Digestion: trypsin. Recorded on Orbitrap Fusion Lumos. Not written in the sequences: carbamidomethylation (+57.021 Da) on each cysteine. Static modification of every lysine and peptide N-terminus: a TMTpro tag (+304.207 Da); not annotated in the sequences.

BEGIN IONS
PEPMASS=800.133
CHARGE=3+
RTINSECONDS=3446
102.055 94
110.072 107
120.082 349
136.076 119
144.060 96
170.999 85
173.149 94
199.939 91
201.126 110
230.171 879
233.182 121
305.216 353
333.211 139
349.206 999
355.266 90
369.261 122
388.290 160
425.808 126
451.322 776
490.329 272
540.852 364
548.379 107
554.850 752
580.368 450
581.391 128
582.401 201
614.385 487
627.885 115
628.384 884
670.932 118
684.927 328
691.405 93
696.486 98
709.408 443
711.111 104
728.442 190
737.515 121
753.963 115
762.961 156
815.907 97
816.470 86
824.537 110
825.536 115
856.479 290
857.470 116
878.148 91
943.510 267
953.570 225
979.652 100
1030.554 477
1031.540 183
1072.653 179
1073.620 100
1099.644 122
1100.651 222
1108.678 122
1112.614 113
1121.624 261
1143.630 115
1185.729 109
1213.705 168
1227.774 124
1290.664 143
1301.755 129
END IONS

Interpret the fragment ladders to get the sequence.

The 3+ precursor ion, m/z 800.133, has neutral mass 2397.377 Da.

The y series goes from the C-terminus, and its starting value is water plus a proton (19.018):
y1 451.322: +432.304 = K(+304.21)
y2 580.368: +129.046 = E
y3 709.408: +129.040 = E
y4 856.479: +147.071 = F
y5 943.510: +87.031 = S
y6 1030.554: +87.044 = S
y7 1143.630: +113.076 = L/I
End of the y ladder to MH+: 1254.75 = a gap that this step does not resolve

The b ladder begins at 1.007 (a proton) and is read from the N-terminus:
b1 737.515: +736.508 = K(+304.21) with the terminal +304.21
b3 979.652: +242.137 = a gap that may be E + L/I (this step gives no order)
b4 1108.678: +129.026 = E

Between the cleavages of b 1108.678 and y 1143.630, by the precursor mass: 147.08 = F

Combined: K<242.137>EFLSSFEEK. These steps give only the mass of each gap. Read L as L or I.

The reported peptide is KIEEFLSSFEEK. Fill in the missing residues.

242.137: IE, 242.127 by calculation
Total: 2397.361 Da calculated, 2397.377 Da from the precursor.

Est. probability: 99%
Matched peaks: y1 +K at 451.322, y2 +E at 580.368, y3 +E at 709.408, y4 +F at 856.479, y5 +S at 943.510, y6 +S at 1030.554, y7 +L at 1143.630, b1 +K at 737.515, b1^2 at 369.261, b2^2 +I at 425.808, b3 +E at 979.652, b3^2 at 490.329, b4 +E at 1108.678, b4^2 at 554.850, b5^2 +F at 628.384, b6^2 +L at 684.927, b7^2 +S at 728.442, y3-H2O at 691.405, b8-H2O^2 at 762.961, internal-LS at 201.126, immonium E at 102.055, immonium F at 120.082, intact tag at 305.216